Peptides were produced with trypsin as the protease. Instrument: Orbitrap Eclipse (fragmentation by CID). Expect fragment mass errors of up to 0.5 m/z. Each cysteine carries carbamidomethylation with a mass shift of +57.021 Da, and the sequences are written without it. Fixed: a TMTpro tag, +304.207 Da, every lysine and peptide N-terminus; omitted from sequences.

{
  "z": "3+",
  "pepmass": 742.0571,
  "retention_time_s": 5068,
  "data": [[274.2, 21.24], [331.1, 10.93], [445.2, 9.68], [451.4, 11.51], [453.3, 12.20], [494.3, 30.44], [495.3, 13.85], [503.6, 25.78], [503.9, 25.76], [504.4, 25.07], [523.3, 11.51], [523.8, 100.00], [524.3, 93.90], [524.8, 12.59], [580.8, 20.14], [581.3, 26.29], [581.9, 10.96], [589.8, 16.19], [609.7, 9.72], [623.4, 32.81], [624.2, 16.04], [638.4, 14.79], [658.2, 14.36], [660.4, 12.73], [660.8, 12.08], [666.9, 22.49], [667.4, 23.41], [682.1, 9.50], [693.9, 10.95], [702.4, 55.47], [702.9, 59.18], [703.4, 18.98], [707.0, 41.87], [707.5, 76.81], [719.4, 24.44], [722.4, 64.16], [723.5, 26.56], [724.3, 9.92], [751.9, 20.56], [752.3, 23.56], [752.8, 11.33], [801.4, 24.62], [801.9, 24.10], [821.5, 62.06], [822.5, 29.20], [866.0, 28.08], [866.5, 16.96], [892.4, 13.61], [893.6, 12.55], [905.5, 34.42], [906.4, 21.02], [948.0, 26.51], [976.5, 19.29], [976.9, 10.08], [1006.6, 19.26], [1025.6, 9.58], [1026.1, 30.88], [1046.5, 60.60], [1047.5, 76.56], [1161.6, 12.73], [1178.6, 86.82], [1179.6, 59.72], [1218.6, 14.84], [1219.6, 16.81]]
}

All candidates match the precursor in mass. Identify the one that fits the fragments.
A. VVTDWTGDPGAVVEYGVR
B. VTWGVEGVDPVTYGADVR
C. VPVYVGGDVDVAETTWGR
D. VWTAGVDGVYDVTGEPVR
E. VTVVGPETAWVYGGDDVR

Option A: VVTDWTGDPGAVVEYGVR.

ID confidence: 0.99
Fragment matches:
* 523.8 = y(10)++
* 1178.6 = b(8)
* 722.4 = y(6)
* 821.5 = y(7)
* 1046.5 = y(10)
* 1179.6 = b(8) iso1
* 702.4 = b(11)++
* 905.5 = b(5)
* 623.4 = y(5)
* 494.3 = y(4)
* 822.5 = y(7) iso1
* 866.0 = b(14)++
* 723.5 = y(6) iso1
* 948.0 = b(15)++
* 581.3 = y(11)++
* 801.4 = b(13)++
* 719.4 = b(4)
* 666.9 = b(10)++
* 274.2 = y(2)
* 906.4 = b(5) iso1
* 751.9 = b(12)++
* 976.5 = b(16)++
* 1006.6 = b(6)
* 624.2 = y(5) iso1
* 1218.6 = y(12)
* 638.4 = b(9)++
* 892.4 = y(8)
* 660.4 = y(13)++
* 1161.6 = y(11)
* 331.1 = y(3)
* 609.7 = y(12)++
* 1025.6 = b(17)++